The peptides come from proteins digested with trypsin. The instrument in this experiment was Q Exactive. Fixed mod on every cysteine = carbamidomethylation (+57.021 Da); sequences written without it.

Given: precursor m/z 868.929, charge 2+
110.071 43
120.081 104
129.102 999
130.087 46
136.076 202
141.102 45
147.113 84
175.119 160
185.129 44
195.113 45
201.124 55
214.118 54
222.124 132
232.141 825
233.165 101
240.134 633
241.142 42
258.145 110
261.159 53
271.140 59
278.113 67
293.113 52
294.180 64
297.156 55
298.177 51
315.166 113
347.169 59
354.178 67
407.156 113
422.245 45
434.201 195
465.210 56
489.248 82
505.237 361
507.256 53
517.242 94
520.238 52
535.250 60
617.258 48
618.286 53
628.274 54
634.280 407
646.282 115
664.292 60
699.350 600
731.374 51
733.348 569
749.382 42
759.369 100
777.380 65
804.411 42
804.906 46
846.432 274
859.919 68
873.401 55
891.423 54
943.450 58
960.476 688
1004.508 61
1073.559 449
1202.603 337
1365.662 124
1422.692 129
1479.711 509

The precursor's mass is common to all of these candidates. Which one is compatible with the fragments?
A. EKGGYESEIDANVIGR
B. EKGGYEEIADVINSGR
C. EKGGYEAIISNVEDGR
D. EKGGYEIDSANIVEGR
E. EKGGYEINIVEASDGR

E, EKGGYEINIVEASDGR.

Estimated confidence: 0.99
Assignments: 136.076 [Y immonium], 175.119 [y(1)], 232.141 [y(2)], 240.134 [b(2)-H2O], 258.145 [b(2)], 278.113 [internal-GGY], 293.113 [internal-YE], 297.156 [b(3)-H2O], 315.166 [b(3)], 347.169 [y(3)], 354.178 [b(4)-H2O], 407.156 [internal-GGYE], 434.201 [y(4)], 505.237 [y(5)], 507.256 [a(5)], 517.242 [b(5)-H2O], 520.238 [internal-YEIN], 535.250 [b(5)], 617.258 [y(6)-NH3], 634.280 [y(6)], 646.282 [b(6)-H2O], 664.292 [b(6)], 733.348 [y(7)], 749.382 [a(7)], 759.369 [b(7)-H2O], 777.380 [b(7)], 804.411 [y(15)²⁺], 804.906 [y(15)²⁺+i], 846.432 [y(8)], 859.919 [precursor-H2O²⁺], 891.423 [b(8)], 943.450 [y(9)-NH3], 960.476 [y(9)], 1004.508 [b(9)], 1073.559 [y(10)], 1202.603 [y(11)], 1365.662 [y(12)], 1422.692 [y(13)], 1479.711 [y(14)]